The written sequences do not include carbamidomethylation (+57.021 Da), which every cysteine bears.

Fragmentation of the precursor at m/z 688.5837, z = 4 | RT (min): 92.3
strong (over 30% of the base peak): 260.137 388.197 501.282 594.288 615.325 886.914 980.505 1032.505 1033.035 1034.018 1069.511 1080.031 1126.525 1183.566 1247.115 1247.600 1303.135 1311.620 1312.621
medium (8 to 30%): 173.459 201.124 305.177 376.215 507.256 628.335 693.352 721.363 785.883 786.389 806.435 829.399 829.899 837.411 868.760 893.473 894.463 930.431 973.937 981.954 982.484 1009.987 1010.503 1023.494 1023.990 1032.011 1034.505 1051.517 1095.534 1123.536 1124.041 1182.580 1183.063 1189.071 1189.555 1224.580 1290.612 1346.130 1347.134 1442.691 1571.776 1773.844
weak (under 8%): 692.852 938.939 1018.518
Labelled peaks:
260.14	z2
388.20	z3
501.28	z4
615.33	z5
628.34	z10(2+)
692.85	z11(2+)
721.36	z12(2+)
785.88	z13(2+)
829.40	z14(2+)
886.91	z15(2+)
930.43	z16(2+)
973.94	z17(2+)
1023.49	z18(2+)
1080.03	z19(2+)
1123.54	z20(2+)
1189.07	z21(2+)
1224.58	z22(2+)
868.76	z23(3+)
305.18	c2
376.22	c3
507.26	c4
594.29	c5
806.44	c7
893.47	c8
980.51	c9
1095.53	c10
1182.58	c11
1311.62	c12
1069.51	c19(2+)
1126.53	c20(2+)
1183.06	c21(2+)
1247.12	c22(2+)
1571.78	z13+H
1773.84	z15+H
693.35	z11(2+) iso1
786.39	z13(2+) iso1
829.90	z14(2+) iso1
1023.99	z18(2+) iso1
1124.04	z20(2+) iso1
1312.62	c12 iso1
Interpretation: MRAMSLVSSDSEGEQNELRNLQEK, probability 99%
Elemental formula: C110H187N35O43S2
Error: +3.4 ppm
Bonds covered: 18 of 23
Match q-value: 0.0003
Species: Mus musculus

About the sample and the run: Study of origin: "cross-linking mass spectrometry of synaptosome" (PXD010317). The material is from Mus musculus. Synaptosomes/microsomes isolated by sucrose-gradient centrifugation, cross-linked with 1 mM DSSO, reduced, alkylated, Lys-C/trypsin digested, SCX fractionated; C18 reversed-phase LC on Orbitrap with CID-MS2-MS3-ETD-MS2 acquisition. Sample details: run type: fraction series; strain: C57BL/6; material: cerebellum; extract: synaptosome fraction; treatment: DSSO cross-linking; fraction: SCX fraction 19. The protein sample was treated with trypsin for digestion. Mass spectrometer: LTQ Orbitrap Elite. Fragmentation method: ETD.